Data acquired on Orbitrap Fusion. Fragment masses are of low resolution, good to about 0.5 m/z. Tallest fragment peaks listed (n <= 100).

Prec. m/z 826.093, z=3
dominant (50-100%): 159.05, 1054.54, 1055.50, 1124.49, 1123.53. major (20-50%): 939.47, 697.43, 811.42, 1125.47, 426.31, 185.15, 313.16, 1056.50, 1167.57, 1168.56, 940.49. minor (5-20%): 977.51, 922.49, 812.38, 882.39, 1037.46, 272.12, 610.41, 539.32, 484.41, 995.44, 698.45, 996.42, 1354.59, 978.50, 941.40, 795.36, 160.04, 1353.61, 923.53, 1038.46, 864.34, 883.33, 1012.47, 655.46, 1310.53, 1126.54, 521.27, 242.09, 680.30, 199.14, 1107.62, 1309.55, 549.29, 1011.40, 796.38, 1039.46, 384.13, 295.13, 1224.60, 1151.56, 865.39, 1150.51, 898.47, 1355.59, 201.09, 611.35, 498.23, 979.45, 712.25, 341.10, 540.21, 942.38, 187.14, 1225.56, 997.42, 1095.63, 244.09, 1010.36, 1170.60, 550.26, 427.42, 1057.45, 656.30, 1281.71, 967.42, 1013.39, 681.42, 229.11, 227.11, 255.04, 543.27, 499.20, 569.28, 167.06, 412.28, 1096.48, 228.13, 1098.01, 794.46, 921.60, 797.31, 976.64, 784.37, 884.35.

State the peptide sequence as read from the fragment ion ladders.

The uncharged mass of the precursor at m/z 826.093 (3+) is 2475.257 Da.

y ions, from the C-terminus, starting at water plus a proton (19.018):
y? 185.15: +166.13 = a gap, left open
y? 313.16: +128.01 = K/Q
y? 426.31: +113.15 = L/I
y? 539.32: +113.01 = L/I
y? 610.41: +71.09 = A
y? 697.43: +87.02 = S
y? 811.42: +113.99 = N
y? 939.47: +128.05 = K/Q
y? 1054.54: +115.07 = D
y? 1167.57: +113.03 = L/I
y? 1353.61: +186.04 = W
Taking the last y ion from MH+ leaves 1122.65 = a gap, left open

The b-ion series, read from the N-terminus, with a start of 1.007 (one proton):
b2 227.11: +226.10 = a gap that fits E + P, or L/I + L/I (order open)
b3 341.10: +113.99 = N
b4 412.28: +71.18 = A
b5 549.29: +137.01 = H
b6 680.30: +131.01 = M
b7 795.36: +115.06 = D
b8 882.39: +87.03 = S
b9 995.44: +113.05 = L/I
b10 1123.53: +128.09 = K/Q
b11 1309.55: +186.02 = W

Result: [226.10 Da]NAHMDSL(K/Q)WLD(K/Q)NSALL(K/Q)[166.13 Da], incomplete where a mass is shown. I and L are not distinguished.

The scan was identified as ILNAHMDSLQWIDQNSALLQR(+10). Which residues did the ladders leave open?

- IL: calculated 226.168, observed 226.10
- R(+10): calculated 166.109, observed 166.13
Peptide mass: 2475.257 Da (calculated).

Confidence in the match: 99%
Interpreted peaks:
159.05  Imm-W
167.06  y1-H2O
185.15  y1
199.14  a2
227.11  b2
295.13  y2-H2O
313.16  y2
341.10  b3
412.28  b4
426.31  y3
427.42  y3 iso1
498.23  b9²⁺
521.27  a5 or y4-H2O
539.32  y4
549.29  b5
610.41  y5
611.35  y5 iso1
655.46  b11²⁺
680.30  b6
697.43  y6
698.45  y6 iso1
794.46  y7-NH3
795.36  b7
811.42  y7
812.38  y7 iso1
864.34  b8-H2O
882.39  b8
922.49  y8-NH3
923.53  y8-NH3 iso1
939.47  y8
940.49  y8 iso1
977.51  b9-H2O
995.44  b9
1037.46  y9-NH3
1038.46  y9-NH3 iso1
1054.54  y9
1123.53  b10
1167.57  y10
1309.55  b11
1353.61  y11